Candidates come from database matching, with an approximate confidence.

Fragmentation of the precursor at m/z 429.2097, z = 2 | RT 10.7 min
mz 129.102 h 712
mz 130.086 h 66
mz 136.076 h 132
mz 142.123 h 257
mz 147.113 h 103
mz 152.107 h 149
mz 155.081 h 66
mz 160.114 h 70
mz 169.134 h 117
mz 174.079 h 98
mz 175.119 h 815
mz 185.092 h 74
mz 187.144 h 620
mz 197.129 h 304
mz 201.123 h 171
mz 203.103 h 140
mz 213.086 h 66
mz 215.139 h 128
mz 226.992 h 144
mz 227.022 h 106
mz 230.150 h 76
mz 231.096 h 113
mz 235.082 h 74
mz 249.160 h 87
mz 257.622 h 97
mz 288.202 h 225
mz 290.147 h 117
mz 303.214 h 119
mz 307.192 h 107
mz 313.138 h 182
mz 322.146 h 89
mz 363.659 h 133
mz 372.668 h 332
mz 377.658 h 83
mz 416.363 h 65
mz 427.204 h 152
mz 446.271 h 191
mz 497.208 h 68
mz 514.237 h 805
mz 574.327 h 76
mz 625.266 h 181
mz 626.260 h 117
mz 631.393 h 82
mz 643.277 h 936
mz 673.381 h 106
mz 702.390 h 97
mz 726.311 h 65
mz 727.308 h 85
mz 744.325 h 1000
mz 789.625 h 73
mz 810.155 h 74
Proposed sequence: LTESHDR
Estimated probability: 99%
Molecular formula: C34H56N12O14
Precursor error: +1.1 ppm
Matched intensity: 63%
Backbone bonds with an ion: 6 of 6
Organism: Homo sapiens
Neutral mass: 856.405 Da
Peptide ends: one end was not made by the enzyme
What each peak is: 175.119: y_1, 290.147: y_2, 427.204: y_3, 514.237: y_4, 257.622: y_4^2, 643.277: y_5, 322.146: y_5^2, 744.325: y_6, 372.668: y_6^2, 215.139: b_2, 497.208: y_4-17, 625.266: y_5-18, 626.260: y_5-17, 313.138: y_5-18^2, 726.311: y_6-18, 727.308: y_6-17, 363.659: y_6-18^2, 197.129: b_2-18, 187.144: a_2, 203.103: int. TE-28, 213.086: int. TE-18, 231.096: int. TE

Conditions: Origin (species): Homo sapiens. Conditions of this sample: treatment: bait: KAT6A-P300 fusion. Enzymatic digestion was performed using trypsin. The fragmentation method was HCD, and the measurements were made on Orbitrap Exploris 480.